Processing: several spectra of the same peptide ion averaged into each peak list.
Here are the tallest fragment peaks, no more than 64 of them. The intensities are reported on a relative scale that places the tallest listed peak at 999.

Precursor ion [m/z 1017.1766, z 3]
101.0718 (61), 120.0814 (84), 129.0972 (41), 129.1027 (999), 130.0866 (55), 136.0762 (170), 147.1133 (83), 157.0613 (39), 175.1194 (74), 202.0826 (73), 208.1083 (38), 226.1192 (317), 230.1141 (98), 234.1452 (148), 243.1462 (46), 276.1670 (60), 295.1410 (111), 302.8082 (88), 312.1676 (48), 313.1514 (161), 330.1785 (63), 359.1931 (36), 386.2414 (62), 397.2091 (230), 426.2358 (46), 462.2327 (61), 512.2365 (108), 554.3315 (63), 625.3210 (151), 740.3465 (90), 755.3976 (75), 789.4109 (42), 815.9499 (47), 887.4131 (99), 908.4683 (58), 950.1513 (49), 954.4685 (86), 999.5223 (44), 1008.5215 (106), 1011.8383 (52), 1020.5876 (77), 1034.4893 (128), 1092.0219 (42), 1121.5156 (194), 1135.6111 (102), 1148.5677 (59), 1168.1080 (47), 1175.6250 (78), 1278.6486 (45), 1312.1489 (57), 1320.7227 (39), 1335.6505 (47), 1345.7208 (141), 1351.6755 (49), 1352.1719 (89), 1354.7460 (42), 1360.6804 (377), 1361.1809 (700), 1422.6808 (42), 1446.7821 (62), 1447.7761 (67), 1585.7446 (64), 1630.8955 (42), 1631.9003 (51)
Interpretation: SNKPSQIIRPLDDYSTLSFFDLDYSK (prob. 99%)
PTMs: none | Calculated monoisotopic mass: 3048.5080 Da | Bond coverage: 16 of 25
Peak annotations: 147.1133 y1, 234.1452 y2, 397.2091 y3, 512.2365 y4, 625.3210 y5, 740.3465 y6, 887.4131 y7, 1034.4893 y8, 1121.5156 y9, 1335.6505 y11, 1422.6808 y12, 1585.7446 y13, 1312.1489 y22++, 1360.6804 y23++, 950.1513 y24+++, 202.0826 b2, 330.1785 b3, 908.4683 b16++, 1008.5215 b18++, 129.1027 y1-H2O, 130.0866 y1-NH3, 1351.6755 y23-H2O++, 1352.1719 y23-NH3++, 312.1676 b3-H2O, 426.2358 b8-NH3++, 1446.7821 b13-H2O, 999.5223 b18-H2O++, 243.1462 internal NK, 295.1410 internal FF, 313.1514 internal PSQ, 101.0718 Q immonium, 120.0814 F immonium, 136.0762 Y immonium, 1361.1809 y23++ isotope, 1447.7761 b13-H2O isotope

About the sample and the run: Sample source (organism): Escherichia coli. Fragment ions were generated by HCD.